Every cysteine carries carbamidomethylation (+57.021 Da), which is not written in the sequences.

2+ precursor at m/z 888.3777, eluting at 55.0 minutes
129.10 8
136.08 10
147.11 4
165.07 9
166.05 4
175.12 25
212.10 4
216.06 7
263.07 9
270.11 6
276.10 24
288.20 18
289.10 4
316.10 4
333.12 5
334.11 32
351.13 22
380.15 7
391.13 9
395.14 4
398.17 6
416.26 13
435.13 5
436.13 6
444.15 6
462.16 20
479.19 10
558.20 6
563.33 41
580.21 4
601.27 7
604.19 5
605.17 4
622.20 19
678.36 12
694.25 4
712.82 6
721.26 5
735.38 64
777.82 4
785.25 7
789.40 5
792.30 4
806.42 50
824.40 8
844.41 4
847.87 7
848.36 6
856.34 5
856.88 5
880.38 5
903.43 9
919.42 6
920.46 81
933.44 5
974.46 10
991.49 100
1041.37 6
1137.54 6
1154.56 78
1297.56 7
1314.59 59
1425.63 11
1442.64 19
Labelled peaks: 136.08 Imm-Y, 175.12 y1, 263.07 internal-DM[+15.9949], 270.11 b3-CH4SO, 276.10 internal-M[+15.9949]Q, 288.20 y2, 289.10 internal-QC, 316.10 b3-H2O, 334.11 b3, 391.13 internal-DM[+15.9949]Q, 395.14 internal-CYA, 398.17 b4-CH4SO, 416.26 y3, 436.13 internal-M[+15.9949]QC, 444.15 b4-H2O, 462.16 b4, 558.20 b5-CH4SO, 563.33 y4, 604.19 b5-H2O, 605.17 b5-NH3, 622.20 b5, 678.36 y5, 712.82 y12-H2O++, 721.26 b6-CH4SO, 735.38 y6, 785.25 b6, 792.30 b7-CH4SO, 806.42 y7, 903.43 y8-NH3, 920.46 y8, 974.46 y9-NH3, 991.49 y9, 1041.37 b9, 1137.54 y10-NH3, 1154.56 y10, 1297.56 y11-NH3, 1314.59 y11, 1425.63 y12-NH3, 1442.64 y12
Assignment: ADM[+15.9949]QCYANAGDFQLR, probability 0.99
Modified residues: oxidation on M3
Molecular formula: C73H110N22O26S2
Calculated mass: 1774.7403 Da
Precursor error: +0.3 ppm
Intensity explained: 84%
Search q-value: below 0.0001
Protein: Profilin (PFN1, D8LT76)
Precursor neutral mass: 1774.741 Da
Order not fixed by the main ion series: A1-M3

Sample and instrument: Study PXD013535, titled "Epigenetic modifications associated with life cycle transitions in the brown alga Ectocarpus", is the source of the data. Sample: Ectocarpus siliculosus. Sample details: strain: Ec32; material: histones from isolated nuclei; extract: acid-extracted histones, SDS-PAGE gel band, protease digest. Protease: trypsin. Acquired on Q Exactive HF-X with HCD.